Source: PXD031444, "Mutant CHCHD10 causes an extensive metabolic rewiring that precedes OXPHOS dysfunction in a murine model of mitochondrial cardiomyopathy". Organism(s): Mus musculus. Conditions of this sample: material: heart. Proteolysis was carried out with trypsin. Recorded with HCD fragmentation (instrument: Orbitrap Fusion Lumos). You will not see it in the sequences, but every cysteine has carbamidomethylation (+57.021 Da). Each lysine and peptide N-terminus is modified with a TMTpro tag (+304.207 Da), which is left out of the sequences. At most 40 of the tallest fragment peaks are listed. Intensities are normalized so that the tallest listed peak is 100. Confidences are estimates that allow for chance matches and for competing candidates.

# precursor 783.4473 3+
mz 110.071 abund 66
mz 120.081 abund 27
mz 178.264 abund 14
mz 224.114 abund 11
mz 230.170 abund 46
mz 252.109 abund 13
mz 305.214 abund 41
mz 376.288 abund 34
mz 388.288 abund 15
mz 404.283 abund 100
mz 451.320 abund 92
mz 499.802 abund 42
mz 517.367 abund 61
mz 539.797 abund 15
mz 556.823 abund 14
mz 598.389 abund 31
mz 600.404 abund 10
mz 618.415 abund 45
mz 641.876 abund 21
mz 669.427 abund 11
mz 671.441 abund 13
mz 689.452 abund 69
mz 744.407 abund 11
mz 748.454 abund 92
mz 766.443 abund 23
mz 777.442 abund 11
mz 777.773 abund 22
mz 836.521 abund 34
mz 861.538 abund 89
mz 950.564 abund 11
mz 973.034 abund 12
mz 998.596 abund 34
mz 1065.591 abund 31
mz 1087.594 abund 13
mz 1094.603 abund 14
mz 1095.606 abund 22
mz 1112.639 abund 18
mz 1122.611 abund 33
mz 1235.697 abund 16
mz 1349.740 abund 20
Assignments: 451.320 = y1 +K | 404.283 = b1 +V | 517.367 = b2 +I | 618.415 = b3 +T | 689.452 = b4 +A | 836.521 = b5 +F | 950.564 = b6 +N | 1065.591 = b7 +D | 1122.611 = b8 +G | 1235.697 = b9 +L | 748.454 = y4-H2O | 861.538 = y5-H2O | 998.596 = y6-H2O | 499.802 = y6-H2O++ | 1095.606 = y7-H2O | 600.404 = b3-H2O | 671.441 = b4-H2O | 376.288 = a1 | 777.442 = precursor-H2O+++ | 777.773 = precursor-NH3+++ | 110.071 = imm(H) | 120.081 = imm(F) | 305.214 = cleaved tag
Top hit: VITAFNDGLN[Ammonia-loss]HLDSLK, probability 0.30